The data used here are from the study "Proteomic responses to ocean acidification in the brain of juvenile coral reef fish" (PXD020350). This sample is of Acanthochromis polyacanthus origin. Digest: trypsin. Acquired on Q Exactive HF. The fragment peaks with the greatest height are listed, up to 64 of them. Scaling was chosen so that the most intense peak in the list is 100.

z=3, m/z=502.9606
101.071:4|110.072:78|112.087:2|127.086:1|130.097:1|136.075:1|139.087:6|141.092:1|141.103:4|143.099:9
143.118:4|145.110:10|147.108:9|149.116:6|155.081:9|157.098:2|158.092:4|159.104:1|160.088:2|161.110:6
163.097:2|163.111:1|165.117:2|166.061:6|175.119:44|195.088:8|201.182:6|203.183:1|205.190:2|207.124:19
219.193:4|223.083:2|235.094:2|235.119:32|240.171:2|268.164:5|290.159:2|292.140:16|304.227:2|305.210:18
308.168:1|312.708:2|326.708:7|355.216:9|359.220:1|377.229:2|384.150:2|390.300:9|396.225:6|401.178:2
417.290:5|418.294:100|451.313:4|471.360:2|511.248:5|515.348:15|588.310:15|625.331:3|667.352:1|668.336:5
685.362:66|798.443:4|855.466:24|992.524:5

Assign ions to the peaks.
| m/z | ion |
|---|---|
| 175.119 | y1 +R |
| 588.310 | y5 |
| 685.362 | y6 +P |
| 798.443 | y7 +L |
| 855.466 | y8 +G |
| 992.524 | y9 +H |
| 418.294 | b1 +(itraq8)-I |
| 515.348 | b2 +P |
| 326.708 | b3²⁺ +H |
| 355.216 | b4²⁺ +G |
| 158.092 | y1-NH3 |
| 401.178 | y3-NH3 |
| 667.352 | y6-H2O |
| 668.336 | y6-NH3 |
| 390.300 | a1 |
| 127.086 | int(PG-CO) |
| 155.081 | int(PG) |
| 195.088 | int(HG) |
| 207.124 | int(PH-CO) |
| 235.119 | int(PH) |
| 268.164 | int(GLP) |
| 292.140 | int(PHG) |
| 308.168 | int(HGL) |
| 396.225 | int(PGIQ) |
| 511.248 | int(PGIQD) |
| 101.071 | immonium Q |
| 110.072 | immonium H |
| 112.087 | immonium R-NH3 |
| 305.210 | tag ion |

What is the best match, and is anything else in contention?
#1 (itraq8)-IPHGLPGIQDR - firm

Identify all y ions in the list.
y1, y5, y6, y7, y8 and y9.